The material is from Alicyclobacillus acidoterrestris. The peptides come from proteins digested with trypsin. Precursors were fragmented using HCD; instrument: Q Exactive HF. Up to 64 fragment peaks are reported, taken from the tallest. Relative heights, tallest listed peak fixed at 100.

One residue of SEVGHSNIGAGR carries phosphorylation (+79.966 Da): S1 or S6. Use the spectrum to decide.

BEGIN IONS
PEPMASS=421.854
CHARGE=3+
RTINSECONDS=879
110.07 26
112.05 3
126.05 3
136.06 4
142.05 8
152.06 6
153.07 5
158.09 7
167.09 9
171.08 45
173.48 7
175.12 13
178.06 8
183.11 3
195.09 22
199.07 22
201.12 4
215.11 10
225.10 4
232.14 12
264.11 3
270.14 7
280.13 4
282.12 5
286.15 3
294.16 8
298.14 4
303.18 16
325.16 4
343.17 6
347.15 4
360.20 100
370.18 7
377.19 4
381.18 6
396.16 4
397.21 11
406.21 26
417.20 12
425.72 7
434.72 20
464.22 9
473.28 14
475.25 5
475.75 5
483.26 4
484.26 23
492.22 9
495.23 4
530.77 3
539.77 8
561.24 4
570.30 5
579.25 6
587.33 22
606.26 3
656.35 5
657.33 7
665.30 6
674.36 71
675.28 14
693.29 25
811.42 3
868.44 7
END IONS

What is seen for y8++ at 406.21, y10++ at 484.26 and y7 at 674.36 fits S1 and does not fit S6. The site is S1, and the peptide is written S(ph)EVGHSNIGAGR.

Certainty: very strong, 99%
Fragment annotation:
- 110.07: imm(H)
- 158.09: y1-NH3
- 167.09: internal-GH-CO
- 175.12: y1
- 195.09: internal-GH
- 199.07: b2-H3PO4
- 215.11: y2-NH3
- 225.10: internal-HS
- 232.14: y2
- 264.11: internal-GHS-H2O
- 282.12: internal-GHS
- 286.15: y3-NH3
- 294.16: internal-VGH
- 298.14: b3-H3PO4
- 303.18: y3
- 343.17: y4-NH3
- 347.15: b7-H3PO4++
- 360.20: y4
- 396.16: internal-GHSN
- 397.21: y8-H2O++
- 406.21: y8++
- 425.72: y9-H2O++
- 434.72: y9++
- 473.28: y5
- 475.25: y10-H2O++
- 475.75: y10-NH3++
- 484.26: y10++
- 492.22: b5-H3PO4
- 539.77: y11-H2O++
- 570.30: y6-NH3
- 579.25: b6-H3PO4
- 587.33: y6
- 656.35: y7-H2O
- 657.33: y7-NH3
- 674.36: y7
- 693.29: b7-H3PO4
- 811.42: y8
- 868.44: y9